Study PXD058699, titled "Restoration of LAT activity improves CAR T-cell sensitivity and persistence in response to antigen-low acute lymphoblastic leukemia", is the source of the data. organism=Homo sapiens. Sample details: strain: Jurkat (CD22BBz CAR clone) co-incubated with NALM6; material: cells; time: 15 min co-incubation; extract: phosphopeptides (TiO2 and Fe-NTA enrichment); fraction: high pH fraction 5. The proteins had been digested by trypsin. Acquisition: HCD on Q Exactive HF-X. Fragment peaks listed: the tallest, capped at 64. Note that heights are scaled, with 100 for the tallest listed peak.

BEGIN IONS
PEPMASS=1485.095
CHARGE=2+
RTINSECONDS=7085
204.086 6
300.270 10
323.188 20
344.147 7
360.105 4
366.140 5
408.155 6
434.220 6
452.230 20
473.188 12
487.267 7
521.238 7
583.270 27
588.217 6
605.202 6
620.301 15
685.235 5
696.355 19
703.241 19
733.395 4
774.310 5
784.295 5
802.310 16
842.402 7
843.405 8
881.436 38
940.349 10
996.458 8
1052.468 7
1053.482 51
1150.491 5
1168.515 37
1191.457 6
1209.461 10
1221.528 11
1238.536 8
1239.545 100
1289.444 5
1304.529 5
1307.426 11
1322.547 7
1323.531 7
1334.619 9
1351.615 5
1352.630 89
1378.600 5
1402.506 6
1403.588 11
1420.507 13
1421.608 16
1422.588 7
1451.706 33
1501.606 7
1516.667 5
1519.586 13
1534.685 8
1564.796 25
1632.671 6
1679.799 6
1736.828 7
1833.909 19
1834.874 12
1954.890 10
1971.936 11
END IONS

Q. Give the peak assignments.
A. 323.19 y3; 452.23 y4; 583.27 y5; 696.36 y6; 881.44 y8; 996.46 y9; 1053.48 y10; 1168.52 y11; 1239.55 y12; 1352.63 y13; 1451.71 y14; 1564.80 y15; 1679.80 y16; 1736.83 y17; 1833.91 y18; 344.15 b3; 473.19 b4; 588.22 b5; 703.24 b6; 802.31 b7; 434.22 y4-H2O; 1150.49 y11-H2O; 1221.53 y12-H2O; 1334.62 y13-H2O; 1304.53 y24-H2O++; 1378.60 y26-H3PO4++; 685.24 b6-H2O; 784.30 b7-H2O; 1307.43 b12-H3PO4; 1420.51 b13-H3PO4; 1519.59 b14-H3PO4; 1632.67 b15-H3PO4; 360.11 int. EDD

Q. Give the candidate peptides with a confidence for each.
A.
1. DDIEDDVS[+79.9663]S[+79.9663]PGDLVIADGDGQLMEGDK[+4.0251] | 99%

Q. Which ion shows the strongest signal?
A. The peak at m/z 1239.545 is assigned to y12, which represents the last 12 residues (ADGDGQLMEGDK), charge 1+.

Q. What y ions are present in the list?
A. y3, y4, y5, y6, y8, y9, y10, y11, y12, y13, y14, y15, y16, y17 and y18.

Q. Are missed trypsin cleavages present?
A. Zero.

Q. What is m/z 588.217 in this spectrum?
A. At m/z 588.217: b5, corresponding to the first 5 residues (DDIED), charge 1+.